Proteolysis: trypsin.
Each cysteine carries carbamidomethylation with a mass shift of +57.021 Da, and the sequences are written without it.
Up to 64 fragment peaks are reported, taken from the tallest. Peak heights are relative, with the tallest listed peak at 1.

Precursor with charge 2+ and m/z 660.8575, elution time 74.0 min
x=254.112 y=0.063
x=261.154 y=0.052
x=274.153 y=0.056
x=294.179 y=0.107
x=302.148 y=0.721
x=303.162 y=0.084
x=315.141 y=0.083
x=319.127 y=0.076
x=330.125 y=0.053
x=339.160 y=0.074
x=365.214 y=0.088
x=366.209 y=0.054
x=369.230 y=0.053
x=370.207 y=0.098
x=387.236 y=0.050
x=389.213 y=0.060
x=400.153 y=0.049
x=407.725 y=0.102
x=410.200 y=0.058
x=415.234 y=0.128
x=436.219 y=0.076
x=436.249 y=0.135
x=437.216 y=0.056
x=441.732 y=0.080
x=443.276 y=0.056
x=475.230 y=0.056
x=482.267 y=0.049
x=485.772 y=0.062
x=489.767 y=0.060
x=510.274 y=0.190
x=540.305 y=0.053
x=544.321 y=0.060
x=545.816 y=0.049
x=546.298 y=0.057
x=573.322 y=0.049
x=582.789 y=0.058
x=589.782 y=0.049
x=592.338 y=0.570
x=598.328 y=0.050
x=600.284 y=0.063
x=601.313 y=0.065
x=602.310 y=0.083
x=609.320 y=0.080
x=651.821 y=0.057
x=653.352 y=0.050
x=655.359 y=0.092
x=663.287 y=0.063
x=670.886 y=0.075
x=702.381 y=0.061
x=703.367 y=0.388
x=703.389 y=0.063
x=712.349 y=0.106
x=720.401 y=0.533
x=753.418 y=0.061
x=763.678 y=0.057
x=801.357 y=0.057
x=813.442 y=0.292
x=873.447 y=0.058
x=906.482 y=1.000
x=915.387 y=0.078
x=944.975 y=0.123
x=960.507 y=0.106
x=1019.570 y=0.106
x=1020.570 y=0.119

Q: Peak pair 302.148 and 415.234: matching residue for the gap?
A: A difference of 113.086 is observed; it matches leucine or isoleucine (L/I), residue mass 113.084.

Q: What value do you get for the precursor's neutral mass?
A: Computed: 1319.700 Da. Method: (m/z − 1.00728) × 2.

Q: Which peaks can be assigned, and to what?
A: [(294.179, "y2 +FK"), (365.214, "y3 +A"), (436.249, "y4 +A"), (592.338, "y6 +GV"), (720.401, "y7 +Q"), (906.482, "y8 +W"), (1019.570, "y9 +L"), (510.274, "y9²⁺"), (302.148, "b3 +GML"), (415.234, "b4 +L"), (601.313, "b5 +W"), (703.367, "y7-NH3"), (712.349, "b6-NH3"), (274.153, "a3"), (315.141, "internal WQ"), (389.213, "internal VAAF"), (1020.570, "y9 13C")]

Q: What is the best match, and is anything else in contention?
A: GMLLWQGVAAFK
Reliability: secure

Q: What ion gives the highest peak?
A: The ion y8 gives the peak at m/z 906.482; it corresponds to the last 8 residues (WQGVAAFK), charge 1+.

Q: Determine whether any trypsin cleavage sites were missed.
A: Count: 0.